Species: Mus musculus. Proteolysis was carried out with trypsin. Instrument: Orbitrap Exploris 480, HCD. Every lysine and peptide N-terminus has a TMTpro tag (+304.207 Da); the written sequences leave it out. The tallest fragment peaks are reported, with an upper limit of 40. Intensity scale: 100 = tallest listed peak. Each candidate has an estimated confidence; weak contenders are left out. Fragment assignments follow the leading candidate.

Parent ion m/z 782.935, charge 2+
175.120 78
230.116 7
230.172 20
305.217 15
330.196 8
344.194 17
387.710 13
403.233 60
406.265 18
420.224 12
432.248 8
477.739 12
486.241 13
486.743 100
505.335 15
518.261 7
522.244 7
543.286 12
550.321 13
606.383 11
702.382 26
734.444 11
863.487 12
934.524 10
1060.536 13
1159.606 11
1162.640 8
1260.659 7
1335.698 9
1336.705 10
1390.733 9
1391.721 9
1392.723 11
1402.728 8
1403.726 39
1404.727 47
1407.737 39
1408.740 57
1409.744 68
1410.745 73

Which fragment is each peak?
y1 +R 175.120; y3 +LD 403.233; y4 +D 518.261; y6 +AL 702.382; y9 +TQE 1060.536; y10 +V 1159.606; b1 +T 406.265; b2 +V 505.335; b3 +T 606.383; b4 +Q 734.444; b5 +E 863.487; b6 +A 934.524; b8 +LD 1162.640; cleaved tag 305.217

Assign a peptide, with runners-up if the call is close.
- TVTQEALDLDR (confidence 99%)

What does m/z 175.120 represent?
m/z 175.120 is due to y1, that is, the last residue (R), charge 1+.

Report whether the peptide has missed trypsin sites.
There are none.